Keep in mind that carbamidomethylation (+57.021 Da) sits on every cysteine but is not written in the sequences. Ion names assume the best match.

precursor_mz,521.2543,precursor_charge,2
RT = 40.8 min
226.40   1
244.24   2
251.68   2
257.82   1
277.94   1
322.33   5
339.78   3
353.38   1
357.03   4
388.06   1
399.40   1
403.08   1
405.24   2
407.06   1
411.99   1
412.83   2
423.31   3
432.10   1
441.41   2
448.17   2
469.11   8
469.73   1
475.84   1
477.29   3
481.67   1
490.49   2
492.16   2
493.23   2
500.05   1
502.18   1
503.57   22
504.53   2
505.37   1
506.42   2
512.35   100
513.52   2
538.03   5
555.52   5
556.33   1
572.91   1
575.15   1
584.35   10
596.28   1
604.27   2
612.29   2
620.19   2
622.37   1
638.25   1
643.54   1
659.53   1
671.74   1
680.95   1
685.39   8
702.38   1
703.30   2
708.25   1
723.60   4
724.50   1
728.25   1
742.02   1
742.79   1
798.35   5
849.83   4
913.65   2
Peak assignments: {"322.33": "y2+", "357.03": "b3+", "512.35": "parent-H2O++", "584.35": "y4+", "685.39": "y5+", "703.30": "b6-NH3+", "798.35": "y6+"}
Putative peptide: QDLTDFFR
Conf.: 99%
Elemental formula: C47H68N12O15
Error: +1.3 ppm
Protein: Putative lipoprotein (Amuc_2001, B2UP41)
Position in protein: 528-535
Order taken from the database: Q1-D2, D5-F6, F7-R8

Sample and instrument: In terms of species, the sample is from Akkermansia muciniphila ATCC BAA-835. Conditions of this sample: strain: Muc T (ATCC BAA-835); material: cells; genotype: wild type; medium: basal medium with 0.5% purified mucin; time: 15 h. The digest was prepared with trypsin. Spectra were recorded on LTQ Orbitrap using CID fragmentation. Fragment masses are of low resolution, good to about 0.5 m/z.